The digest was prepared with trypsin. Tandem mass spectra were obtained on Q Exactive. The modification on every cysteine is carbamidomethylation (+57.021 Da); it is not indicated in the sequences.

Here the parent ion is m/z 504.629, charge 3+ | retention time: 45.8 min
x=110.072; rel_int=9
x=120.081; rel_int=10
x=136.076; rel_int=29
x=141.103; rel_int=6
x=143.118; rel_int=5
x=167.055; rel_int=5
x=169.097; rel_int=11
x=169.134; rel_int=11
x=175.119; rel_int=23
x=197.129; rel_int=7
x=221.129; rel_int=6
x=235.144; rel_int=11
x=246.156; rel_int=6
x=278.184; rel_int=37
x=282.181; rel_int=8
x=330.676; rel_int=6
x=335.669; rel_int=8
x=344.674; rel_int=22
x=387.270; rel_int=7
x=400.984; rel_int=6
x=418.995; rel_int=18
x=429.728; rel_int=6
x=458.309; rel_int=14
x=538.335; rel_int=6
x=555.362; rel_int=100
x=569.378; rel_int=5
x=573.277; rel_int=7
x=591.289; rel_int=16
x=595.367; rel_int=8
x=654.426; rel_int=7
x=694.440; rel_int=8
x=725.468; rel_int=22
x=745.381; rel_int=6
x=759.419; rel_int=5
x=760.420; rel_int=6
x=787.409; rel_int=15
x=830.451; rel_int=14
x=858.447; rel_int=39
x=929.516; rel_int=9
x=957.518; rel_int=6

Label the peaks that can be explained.
y1 +R	175.12
y3 +LV	387.27
y4 +A	458.31
y5 +P	555.36
y5^2	278.18
y6 +V	654.43
y7 +A	725.47
b5	591.29
b6^2 +P	344.67
b7 +V	787.41
b8 +A	858.45
b8^2	429.73
b9 +V	957.52
y5-NH3	538.34
b5-H2O	573.28
b6-H2O^2	335.67
a7	759.42
a8	830.45
a9	929.52
internal PA-CO	141.10
internal PA	169.10
internal PV-CO	169.13
internal PV	197.13
internal PAL	282.18
imm(F)	120.08

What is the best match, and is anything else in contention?
GREFTPVAVPALVR
Assignment confidence: secure

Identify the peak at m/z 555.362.
What appears at m/z 555.362 is y5, namely the last 5 residues (PALVR), charge 1+.

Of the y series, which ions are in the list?
y1, y3, y4, y5, y6 and y7.